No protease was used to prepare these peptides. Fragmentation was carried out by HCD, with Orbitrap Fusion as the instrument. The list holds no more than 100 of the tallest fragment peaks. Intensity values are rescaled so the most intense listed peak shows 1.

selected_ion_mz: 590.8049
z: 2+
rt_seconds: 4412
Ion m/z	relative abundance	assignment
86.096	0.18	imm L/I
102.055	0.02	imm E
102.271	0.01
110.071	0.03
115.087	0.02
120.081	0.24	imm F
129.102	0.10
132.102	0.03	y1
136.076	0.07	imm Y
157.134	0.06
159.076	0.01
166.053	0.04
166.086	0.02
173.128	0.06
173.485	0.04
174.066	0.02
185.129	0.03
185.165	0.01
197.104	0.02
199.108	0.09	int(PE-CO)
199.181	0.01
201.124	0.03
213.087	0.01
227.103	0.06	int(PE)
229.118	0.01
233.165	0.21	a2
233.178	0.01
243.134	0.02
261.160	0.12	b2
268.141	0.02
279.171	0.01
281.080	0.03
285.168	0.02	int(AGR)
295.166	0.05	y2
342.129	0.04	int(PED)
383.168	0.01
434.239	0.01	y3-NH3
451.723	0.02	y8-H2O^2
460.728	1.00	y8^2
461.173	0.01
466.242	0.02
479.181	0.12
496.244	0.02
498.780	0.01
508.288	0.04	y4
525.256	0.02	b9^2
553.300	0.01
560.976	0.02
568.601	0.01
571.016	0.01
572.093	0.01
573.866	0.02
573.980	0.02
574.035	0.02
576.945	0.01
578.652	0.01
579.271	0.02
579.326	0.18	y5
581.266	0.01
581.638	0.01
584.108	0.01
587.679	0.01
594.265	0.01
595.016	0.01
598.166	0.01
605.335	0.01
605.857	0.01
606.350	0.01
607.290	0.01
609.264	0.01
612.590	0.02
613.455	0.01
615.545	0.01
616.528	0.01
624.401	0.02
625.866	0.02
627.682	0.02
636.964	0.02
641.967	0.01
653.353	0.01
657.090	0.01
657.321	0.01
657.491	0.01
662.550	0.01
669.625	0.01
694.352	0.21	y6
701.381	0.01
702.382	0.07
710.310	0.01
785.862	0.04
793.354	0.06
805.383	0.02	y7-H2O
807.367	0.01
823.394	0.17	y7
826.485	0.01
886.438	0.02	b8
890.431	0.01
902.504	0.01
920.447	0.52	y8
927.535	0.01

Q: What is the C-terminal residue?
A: That is leucine or isoleucine (L/I).

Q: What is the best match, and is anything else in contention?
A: {"FLPEDAGRYL": "99%"}

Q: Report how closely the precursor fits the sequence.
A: We calculate m/z 590.8035, so the error is +2.4 ppm.

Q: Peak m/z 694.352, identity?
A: The signal at m/z 694.352 corresponds to y6, namely the last 6 residues (DAGRYL), charge 1+.